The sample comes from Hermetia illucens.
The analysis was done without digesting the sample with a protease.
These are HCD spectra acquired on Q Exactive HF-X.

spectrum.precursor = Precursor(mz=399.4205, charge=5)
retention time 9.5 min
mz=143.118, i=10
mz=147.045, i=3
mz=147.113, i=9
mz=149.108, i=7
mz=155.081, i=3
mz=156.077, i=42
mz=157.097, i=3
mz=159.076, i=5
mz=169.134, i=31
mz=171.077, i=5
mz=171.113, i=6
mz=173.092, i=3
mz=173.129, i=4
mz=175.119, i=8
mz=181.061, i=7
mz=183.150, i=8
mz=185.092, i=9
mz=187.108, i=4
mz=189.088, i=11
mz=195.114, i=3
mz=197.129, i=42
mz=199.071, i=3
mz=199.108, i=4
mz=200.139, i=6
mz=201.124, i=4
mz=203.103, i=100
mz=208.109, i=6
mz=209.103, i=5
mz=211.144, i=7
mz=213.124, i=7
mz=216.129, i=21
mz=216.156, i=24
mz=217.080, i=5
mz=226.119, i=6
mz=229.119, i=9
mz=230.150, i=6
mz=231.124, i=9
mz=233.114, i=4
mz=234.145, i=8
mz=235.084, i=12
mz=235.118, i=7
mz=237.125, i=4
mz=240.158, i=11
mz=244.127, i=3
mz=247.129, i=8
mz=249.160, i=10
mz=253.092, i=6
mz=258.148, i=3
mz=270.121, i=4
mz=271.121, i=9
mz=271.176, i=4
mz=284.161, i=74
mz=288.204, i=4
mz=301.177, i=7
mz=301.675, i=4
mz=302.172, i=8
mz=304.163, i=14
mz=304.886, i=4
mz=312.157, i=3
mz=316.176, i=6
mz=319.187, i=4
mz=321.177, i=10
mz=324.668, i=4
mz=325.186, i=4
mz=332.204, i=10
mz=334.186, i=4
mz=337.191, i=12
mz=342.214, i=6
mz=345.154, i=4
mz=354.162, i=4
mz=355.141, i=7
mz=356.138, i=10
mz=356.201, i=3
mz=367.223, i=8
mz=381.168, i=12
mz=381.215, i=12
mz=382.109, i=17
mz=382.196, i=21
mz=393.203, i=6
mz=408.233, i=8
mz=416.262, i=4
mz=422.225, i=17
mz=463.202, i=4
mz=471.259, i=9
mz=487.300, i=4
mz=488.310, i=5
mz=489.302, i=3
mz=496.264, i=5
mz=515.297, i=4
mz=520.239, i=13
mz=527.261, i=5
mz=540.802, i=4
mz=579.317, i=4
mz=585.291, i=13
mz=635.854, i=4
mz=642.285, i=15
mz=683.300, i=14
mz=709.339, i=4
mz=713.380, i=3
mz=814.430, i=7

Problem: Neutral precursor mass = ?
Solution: Neutral mass = 5 × (m/z − 1.00728) = 1992.066 Da.

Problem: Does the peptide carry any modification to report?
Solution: No modification to report.

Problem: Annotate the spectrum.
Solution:
- 147.11: y1 +K
- 234.15: y2 +S
- 321.18: y3 +S
- 422.23: y4 +T
- 585.29: y5 +Y
- 713.38: y6 +K
- 814.43: y7 +T
- 635.85: y12^2
- 496.26: y14^3 +SE
- 200.14: b2 +AK
- 408.23: b4 +HA
- 337.19: b10^3
- 203.10: y4-NH3^2
- 319.19: b3-H2O

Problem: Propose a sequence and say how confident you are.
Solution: AKHAVSEGTKAVTKYTSSK - 0.99

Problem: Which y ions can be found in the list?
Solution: y1, y2, y3, y4, y5, y6, y7, y12 and y14.

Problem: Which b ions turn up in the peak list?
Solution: b2, b4 and b10.

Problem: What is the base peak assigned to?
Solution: The peak at m/z 203.103 belongs to y4-NH3^2, i.e. the last 4 residues (TSSK), charge 2+ after loss of ammonia.